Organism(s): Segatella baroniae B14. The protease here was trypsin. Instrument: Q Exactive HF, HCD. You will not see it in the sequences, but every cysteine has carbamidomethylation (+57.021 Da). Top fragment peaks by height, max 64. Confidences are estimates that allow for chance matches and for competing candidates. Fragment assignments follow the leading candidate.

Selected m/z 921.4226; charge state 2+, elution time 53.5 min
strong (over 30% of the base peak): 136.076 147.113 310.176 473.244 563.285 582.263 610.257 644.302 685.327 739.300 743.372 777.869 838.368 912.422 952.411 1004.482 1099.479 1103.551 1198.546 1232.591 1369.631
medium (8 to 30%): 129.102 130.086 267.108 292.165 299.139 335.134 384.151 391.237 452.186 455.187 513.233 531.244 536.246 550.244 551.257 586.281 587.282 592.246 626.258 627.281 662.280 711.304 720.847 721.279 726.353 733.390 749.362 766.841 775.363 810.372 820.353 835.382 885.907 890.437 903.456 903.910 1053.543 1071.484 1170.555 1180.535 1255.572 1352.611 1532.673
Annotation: {"y1+ +K": 147.113, "y2+ +Y": 310.176, "y3+ +Y": 473.244, "y4+ +N": 587.282, "y5+ +G": 644.302, "y6+ +V": 743.372, "y7+ +F": 890.437, "y8+ +N": 1004.482, "y9+ +V": 1103.551, "y10+ +E": 1232.591, "y11++ +H": 685.327, "y12++ +A": 720.847, "y13++ +G": 749.362, "y14++ +G": 777.869, "y15++ +D": 835.382, "y16++ +T": 885.907, "b7+": 610.257, "b8+ +E": 739.300, "b9+ +V": 838.368, "b10+ +N": 952.411, "b11+ +F": 1099.479, "b11++": 550.244, "b12+ +V": 1198.546, "b13+ +G": 1255.572, "b15+ +NY": 1532.673, "b15++": 766.841, "y1-H2O+": 129.102, "y1-NH3+": 130.086, "y2-H2O+": 292.165, "y5-NH3+": 627.281, "b5-H2O+": 384.151, "b6-H2O+": 455.187, "b7-H2O+": 592.246, "b9-H2O+": 820.353, "b12-H2O+": 1180.535, "a7+": 582.263, "a8+": 711.304, "a9+": 810.372, "a11+": 1071.484, "a12+": 1170.555, "parent-H2O++": 912.422, "HE internal": 267.108, "GNY internal": 335.134, "immonium Y": 136.076}
Proposed peptide: ATDGGAHEVNFVGNYYK
Probability: 0.99
Mods: none; Formula: C82H116N22O27; Calculated mass: 1840.8380 Da; Precursor error: -4.0 ppm; Explained intensity: 80%; Bond coverage: 16 of 16; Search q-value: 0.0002; Source protein: Uncharacterized protein (PBR_1468, D8DTI4); Residues: 548-564; Taxon: Segatella baroniae; Measured neutral mass: 1840.831 Da; Residues the ladder does not order: none